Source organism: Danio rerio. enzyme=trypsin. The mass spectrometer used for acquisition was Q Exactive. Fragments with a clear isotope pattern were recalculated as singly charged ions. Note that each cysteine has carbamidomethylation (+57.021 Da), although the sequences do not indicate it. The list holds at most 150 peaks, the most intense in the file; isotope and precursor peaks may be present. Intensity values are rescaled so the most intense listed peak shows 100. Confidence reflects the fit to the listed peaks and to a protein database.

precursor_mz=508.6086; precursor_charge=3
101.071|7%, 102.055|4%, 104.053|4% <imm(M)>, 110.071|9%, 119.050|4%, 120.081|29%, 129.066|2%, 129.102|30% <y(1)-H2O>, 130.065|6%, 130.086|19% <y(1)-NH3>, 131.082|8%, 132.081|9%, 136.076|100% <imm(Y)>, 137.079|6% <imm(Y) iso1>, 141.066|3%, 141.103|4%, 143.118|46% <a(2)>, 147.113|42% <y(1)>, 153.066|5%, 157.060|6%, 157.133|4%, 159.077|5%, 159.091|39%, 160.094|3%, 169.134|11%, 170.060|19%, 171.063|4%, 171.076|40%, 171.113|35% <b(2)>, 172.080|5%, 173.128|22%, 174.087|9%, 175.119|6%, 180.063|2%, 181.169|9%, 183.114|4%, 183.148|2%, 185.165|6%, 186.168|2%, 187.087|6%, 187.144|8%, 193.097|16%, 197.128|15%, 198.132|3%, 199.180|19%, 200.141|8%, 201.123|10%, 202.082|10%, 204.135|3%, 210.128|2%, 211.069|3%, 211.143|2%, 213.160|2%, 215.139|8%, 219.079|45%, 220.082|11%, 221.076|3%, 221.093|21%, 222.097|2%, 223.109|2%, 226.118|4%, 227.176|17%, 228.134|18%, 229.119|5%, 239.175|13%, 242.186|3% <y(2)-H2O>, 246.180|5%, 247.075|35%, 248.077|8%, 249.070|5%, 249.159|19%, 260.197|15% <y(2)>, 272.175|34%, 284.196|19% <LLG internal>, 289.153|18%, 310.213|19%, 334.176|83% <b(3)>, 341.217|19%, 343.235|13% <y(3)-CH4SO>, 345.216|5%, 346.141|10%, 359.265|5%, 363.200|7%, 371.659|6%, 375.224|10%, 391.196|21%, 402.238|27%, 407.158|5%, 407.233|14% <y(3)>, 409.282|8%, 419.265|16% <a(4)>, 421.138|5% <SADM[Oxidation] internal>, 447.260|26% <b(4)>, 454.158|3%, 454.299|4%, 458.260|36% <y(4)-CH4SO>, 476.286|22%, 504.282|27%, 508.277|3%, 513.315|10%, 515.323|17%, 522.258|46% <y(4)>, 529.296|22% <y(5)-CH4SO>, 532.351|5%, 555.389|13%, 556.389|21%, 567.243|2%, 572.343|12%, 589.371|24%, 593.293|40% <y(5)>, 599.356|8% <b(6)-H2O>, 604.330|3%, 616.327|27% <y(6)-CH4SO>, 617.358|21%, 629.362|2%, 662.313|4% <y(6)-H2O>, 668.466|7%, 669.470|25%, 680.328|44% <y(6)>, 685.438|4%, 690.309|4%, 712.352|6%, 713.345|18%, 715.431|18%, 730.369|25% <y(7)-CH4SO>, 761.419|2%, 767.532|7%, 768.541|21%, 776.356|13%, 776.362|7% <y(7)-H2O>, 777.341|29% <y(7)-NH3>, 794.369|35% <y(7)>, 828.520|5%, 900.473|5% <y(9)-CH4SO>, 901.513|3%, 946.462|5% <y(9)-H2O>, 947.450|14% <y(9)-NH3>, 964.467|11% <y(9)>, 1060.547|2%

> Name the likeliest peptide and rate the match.
1. IGYLLGLNSADM[Oxidation]LK (prob. 99%)

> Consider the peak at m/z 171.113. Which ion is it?
m/z: 171.113 | Ion: b(2) | Description: the first 2 residues (IG), charge 1+

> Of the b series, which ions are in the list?
b2, b3 and b4.

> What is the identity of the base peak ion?
The ion observed at m/z 136.076 is imm(Y). It represents the immonium ion of tyrosine.

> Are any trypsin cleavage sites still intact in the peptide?
It has none.